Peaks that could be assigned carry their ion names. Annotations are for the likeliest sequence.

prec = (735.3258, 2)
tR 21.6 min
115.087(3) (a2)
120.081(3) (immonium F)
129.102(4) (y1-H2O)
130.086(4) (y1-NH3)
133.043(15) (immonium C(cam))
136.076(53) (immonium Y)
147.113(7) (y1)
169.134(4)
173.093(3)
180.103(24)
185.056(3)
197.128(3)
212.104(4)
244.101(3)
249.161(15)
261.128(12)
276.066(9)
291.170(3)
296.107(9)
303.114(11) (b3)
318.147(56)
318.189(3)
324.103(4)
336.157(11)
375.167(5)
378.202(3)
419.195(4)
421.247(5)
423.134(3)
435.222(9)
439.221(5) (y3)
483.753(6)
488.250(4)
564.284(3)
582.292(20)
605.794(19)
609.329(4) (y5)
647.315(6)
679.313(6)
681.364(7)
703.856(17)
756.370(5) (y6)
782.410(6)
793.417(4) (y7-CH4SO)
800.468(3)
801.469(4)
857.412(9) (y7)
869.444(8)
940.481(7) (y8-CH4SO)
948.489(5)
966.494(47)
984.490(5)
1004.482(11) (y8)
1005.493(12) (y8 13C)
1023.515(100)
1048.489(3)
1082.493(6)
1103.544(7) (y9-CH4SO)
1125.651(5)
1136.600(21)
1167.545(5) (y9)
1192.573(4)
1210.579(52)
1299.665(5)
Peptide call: AAC(cam)YFTM(ox)GLYEK
Est. probability: 99%
Alternatives: nothing close
Modifications: carbamidomethylation on C3 and oxidation on M7
Mass error: +0.3 ppm
Explained intensity: 23%
Bonds covered: 7 of 11
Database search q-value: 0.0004
Source protein: Zinc finger CCCH domain-containing protein 7B (ZC3H7B, Q9UGR2)
Species: Homo sapiens
Neutral mass: 1468.637 Da

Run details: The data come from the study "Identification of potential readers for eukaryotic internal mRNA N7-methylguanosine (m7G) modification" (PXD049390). The biological material was derived from Homo sapiens. The sample: strain: HepG2; material: cell lysate; extract: biotinylated RNA probe streptavidin pull-down; fraction: gel band 03. The digesting enzyme was trypsin. Note that the instrument was Orbitrap Fusion Lumos.